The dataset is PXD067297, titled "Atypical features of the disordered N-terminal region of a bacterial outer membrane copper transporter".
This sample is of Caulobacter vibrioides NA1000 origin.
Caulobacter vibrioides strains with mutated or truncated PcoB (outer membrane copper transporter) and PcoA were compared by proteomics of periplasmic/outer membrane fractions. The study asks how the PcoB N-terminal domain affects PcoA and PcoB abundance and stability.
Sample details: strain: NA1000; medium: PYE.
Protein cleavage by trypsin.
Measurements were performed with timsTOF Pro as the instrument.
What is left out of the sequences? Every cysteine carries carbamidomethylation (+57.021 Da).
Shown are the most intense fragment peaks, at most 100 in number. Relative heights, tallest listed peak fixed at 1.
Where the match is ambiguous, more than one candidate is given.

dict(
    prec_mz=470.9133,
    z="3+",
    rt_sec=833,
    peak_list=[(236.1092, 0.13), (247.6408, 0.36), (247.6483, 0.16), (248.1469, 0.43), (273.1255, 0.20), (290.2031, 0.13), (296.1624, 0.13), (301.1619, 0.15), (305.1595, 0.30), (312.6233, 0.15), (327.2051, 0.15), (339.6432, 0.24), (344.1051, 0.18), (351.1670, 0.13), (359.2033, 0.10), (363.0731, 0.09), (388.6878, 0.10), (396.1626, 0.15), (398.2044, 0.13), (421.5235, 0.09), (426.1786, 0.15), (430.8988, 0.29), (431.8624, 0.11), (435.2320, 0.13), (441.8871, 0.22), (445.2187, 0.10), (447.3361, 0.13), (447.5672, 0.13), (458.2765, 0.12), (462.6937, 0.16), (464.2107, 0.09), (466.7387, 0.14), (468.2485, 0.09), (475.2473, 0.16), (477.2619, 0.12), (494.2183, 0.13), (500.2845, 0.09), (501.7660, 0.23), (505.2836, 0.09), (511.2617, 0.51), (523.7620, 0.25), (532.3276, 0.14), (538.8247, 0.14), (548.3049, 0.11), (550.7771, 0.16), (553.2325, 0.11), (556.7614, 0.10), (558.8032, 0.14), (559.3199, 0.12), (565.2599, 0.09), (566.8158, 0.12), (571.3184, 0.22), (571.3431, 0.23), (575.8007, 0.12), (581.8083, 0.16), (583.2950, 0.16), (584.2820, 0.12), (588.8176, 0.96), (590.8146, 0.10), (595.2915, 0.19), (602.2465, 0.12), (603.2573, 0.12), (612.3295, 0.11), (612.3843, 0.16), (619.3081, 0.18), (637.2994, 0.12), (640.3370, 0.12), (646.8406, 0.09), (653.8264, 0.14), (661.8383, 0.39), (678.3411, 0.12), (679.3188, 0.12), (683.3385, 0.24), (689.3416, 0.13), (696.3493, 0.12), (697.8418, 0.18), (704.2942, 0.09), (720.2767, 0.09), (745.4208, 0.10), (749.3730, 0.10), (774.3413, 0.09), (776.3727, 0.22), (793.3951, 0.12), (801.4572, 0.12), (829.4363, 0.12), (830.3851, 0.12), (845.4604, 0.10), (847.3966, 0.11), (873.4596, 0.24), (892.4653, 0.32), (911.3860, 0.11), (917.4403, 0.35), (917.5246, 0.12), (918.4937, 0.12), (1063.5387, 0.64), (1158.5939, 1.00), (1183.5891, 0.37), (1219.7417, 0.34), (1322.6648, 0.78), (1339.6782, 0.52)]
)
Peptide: AYLNRPSDYRR
Confidence in the match: 99%
Mods: none | Chemical formula: C61H95N21O18 | Calculated monoisotopic mass: 1409.7164 Da | Matched intensity: 35% | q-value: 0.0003 | Neutral mass: 1409.718 Da
Identified fragments:
247.65  y3(2+)
305.16  y4(2+)
696.35  y5
793.40  y6
475.25  y7(2+)
1063.54  y8
588.82  y9(2+)
1339.68  y10
917.44  b8
477.26  y3-NH3
678.34  y5-H2O
679.32  y5-NH3
776.37  y6-NH3
388.69  y6-NH3(2+)
466.74  y7-NH3(2+)
523.76  y8-NH3(2+)
1158.59  y9-H2O
1322.66  y10-NH3
661.84  y10-NH3(2+)
301.16  b5-NH3(2+)